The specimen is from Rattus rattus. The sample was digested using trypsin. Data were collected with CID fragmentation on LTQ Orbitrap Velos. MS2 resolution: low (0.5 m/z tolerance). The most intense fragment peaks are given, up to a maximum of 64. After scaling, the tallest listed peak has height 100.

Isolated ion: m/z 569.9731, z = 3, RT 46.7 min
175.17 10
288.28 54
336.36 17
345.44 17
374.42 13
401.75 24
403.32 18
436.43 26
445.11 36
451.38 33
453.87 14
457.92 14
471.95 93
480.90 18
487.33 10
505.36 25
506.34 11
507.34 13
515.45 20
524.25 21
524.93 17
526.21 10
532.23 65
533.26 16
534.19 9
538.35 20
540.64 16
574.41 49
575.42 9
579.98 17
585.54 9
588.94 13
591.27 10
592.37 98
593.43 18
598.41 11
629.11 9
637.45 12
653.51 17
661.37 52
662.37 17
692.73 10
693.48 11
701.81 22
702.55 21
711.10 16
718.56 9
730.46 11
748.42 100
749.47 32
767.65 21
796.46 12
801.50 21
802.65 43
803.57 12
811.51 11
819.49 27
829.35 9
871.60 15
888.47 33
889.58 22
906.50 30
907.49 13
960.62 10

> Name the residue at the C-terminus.
Arginine (R)

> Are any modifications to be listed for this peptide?
Yes: an iTRAQ 8-plex tag on the N-terminus.

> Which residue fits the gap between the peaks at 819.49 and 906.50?
They sit 87.01 apart, and that matches serine (S) (residue mass 87.03).

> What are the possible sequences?
(+304.21)-SLSPLSASEEDLR
Assignment confidence: 99%

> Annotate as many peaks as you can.
748.42: y6 | 592.37: b3 | 471.95: b7-H2O 2+ | 532.23: y4 | 288.28: y2 | 661.37: y5 | 574.41: b3-H2O | 802.65: b5 | 749.47: y6 M+1 | 906.50: y8 | 819.49: y7 | 436.43: b6-H2O 2+ | 505.36: b2 | 767.65: b12 2+ | 593.43: b3 M+1 | 480.90: b7 2+ | 403.32: y3 | 653.51: b10 2+ | 579.98: b9-H2O 2+ | 662.37: y5 M+1 | 711.10: b11 2+ | 533.26: y4 M+1 | 871.60: b6-H2O | 453.87: y8 2+ | 588.94: b9 2+ | 907.49: y8 M+1 | 803.57: b5 M+1 | 506.34: b2 M+1 | 175.17: y1 | 960.62: b7 | 487.33: b2-H2O | 575.42: b3-H2O M+1